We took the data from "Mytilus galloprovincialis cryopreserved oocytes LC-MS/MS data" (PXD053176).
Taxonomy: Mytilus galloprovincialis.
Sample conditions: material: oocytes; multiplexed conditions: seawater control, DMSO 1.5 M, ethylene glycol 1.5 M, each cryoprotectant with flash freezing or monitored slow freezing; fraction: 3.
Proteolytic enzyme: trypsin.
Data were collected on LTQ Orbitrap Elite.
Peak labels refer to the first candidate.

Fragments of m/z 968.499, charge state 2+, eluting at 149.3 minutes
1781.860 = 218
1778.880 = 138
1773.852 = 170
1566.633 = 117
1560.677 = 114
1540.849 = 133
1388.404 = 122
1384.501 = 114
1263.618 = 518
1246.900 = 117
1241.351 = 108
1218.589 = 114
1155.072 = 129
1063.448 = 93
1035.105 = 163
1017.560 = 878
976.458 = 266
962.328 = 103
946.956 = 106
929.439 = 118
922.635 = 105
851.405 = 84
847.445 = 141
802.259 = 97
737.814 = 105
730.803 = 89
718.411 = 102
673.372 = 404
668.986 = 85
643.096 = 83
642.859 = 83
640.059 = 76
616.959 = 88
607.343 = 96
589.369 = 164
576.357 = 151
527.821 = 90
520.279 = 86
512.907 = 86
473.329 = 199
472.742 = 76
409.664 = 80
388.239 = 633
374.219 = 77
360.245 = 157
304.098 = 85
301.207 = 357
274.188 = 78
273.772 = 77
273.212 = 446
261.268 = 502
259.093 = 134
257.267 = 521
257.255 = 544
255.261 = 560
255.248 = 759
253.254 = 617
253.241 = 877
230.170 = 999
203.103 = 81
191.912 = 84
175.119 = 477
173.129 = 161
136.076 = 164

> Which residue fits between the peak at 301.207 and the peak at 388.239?
The gap amounts to 87.032; the matching residue is serine (S) at residue mass 87.032.

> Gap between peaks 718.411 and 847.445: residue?
Observed 129.034, residue mass 129.043, matched to glutamate (E).

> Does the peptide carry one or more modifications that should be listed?
Yes. Present: a TMT 6/10/11-plex tag on the N-terminus, deamidation on N5 and deamidation on N7.

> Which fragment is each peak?
175.119 y1, 274.188 y2, 589.369 y5, 718.411 y6, 847.445 y7, 1017.560 y9, 1263.618 y11, 301.207 b1, 388.239 b2, 673.372 b5, 976.458 b8, 1218.589 b10, 273.212 a1, 360.245 a2, 473.329 a3, 304.098 internal GN[Deamidated]M, 230.170 cleaved tag

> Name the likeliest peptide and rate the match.
[TMT6plex]-ASIGN[Deamidated]MN[Deamidated]GIEEITTVR, 99%

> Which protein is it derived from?
VWFD domain-containing protein (MGAL_10B092382A, A0A8B6HNF8), residues 1478 to 1493.